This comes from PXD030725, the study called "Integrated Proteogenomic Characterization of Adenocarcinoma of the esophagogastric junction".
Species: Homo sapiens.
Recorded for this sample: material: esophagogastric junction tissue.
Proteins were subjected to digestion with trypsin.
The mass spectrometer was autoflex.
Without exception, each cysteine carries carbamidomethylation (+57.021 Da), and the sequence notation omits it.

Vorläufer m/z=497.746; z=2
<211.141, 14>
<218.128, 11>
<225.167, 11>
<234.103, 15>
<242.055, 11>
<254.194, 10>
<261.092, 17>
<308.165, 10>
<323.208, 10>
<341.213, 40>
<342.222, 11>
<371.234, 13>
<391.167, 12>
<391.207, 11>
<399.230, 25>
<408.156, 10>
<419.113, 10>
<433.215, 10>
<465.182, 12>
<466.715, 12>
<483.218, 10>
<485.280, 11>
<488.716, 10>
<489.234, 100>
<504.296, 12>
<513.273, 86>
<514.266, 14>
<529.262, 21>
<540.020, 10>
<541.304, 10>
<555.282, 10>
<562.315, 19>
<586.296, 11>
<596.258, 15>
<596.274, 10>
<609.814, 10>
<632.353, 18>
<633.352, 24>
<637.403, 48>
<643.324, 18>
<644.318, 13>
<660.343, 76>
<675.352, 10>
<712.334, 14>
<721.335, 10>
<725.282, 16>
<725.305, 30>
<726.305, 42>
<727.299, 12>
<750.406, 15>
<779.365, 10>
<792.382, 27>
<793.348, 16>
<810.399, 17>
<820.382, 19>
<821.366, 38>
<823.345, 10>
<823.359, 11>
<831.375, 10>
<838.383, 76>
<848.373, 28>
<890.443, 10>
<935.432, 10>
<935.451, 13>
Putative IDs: {"RLENFCR": "99%"}
Chemical formula: C41H67N15O12S
Matched intensity: 43%
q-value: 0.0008
Stretches of unproven order: none
Ions assigned: 371.234 [a3]; 399.230 [b3]; 485.280 [a4]; 489.234 [parent-NH3(2+)]; 513.273 [b4]; 596.258 [y4]; 632.353 [a5]; 643.324 [b5-NH3]; 660.343 [b5]; 725.305 [y5]; 792.382 [a6]; 820.382 [b6]; 821.366 [y6-NH3]; 838.383 [y6]